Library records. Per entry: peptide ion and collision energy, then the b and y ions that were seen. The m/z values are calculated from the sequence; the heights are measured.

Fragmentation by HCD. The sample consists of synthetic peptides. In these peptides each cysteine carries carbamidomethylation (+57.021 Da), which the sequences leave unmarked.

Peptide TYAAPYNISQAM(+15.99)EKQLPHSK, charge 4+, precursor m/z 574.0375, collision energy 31
147.11 ... 6 y1
234.14 ... 14 y2
265.12 ... 29 b2
336.16 ... 29 b3
371.20 ... 6 y3
407.19 ... 22 b4
419.25 ... 2 y7(2+)
467.24 ... 2 y12(3+)
468.26 ... 40 y4
504.25 ... 22 b5
557.29 ... 6 y9(2+)
581.34 ... 7 y5
592.81 ... 21 y10(2+)
629.65 ... 23 y16(3+)
653.33 ... 4 y17(3+)
656.84 ... 12 y11(2+)
667.31 ... 11 b6
687.34 ... 3 b18(3+)
700.35 ... 100 y12(2+)
709.40 ... 6 y6
756.90 ... 21 y13(2+)
781.35 ... 19 b7
813.92 ... 23 y14(2+)
837.49 ... 8 y7
894.44 ... 1 b8
895.45 ... 9 y15(2+)
943.98 ... 3 y16(2+)
966.54 ... 5 y8
1113.57 ... 3 y9
1184.61 ... 4 y10
1399.70 ... 2 y12

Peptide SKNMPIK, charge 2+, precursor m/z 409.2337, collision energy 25
147.11 ... 31 y1
216.13 ... 26 b2
260.20 ... 4 y2
279.64 ... 3 b5(2+)
330.18 ... 7 b3
357.25 ... 39 y3
365.72 ... 17 y6(2+)
461.22 ... 15 b4
488.29 ... 15 y4
558.27 ... 8 b5
602.33 ... 100 y5
671.35 ... 15 b6
730.43 ... 3 y6

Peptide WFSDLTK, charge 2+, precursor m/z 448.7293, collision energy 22
147.11 ... 11 y1
248.16 ... 8 y2
334.15 ... 18 b2
361.24 ... 9 y3
421.19 ... 1 b3
476.27 ... 6 y4
563.30 ... 100 y5
710.37 ... 77 y6

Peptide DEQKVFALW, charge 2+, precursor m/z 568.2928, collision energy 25
205.10 ... 100 y1
245.08 ... 10 b2
318.18 ... 29 y2
373.14 ... 5 b3
389.22 ... 3 y3
409.71 ... 5 b7(2+)
466.25 ... 2 b8(2+)
501.23 ... 4 b4
536.29 ... 3 y4
600.30 ... 12 b5
635.36 ... 1 y5
747.37 ... 13 b6
763.45 ... 9 y6
818.40 ... 49 b7
891.51 ... 13 y7
931.49 ... 88 b8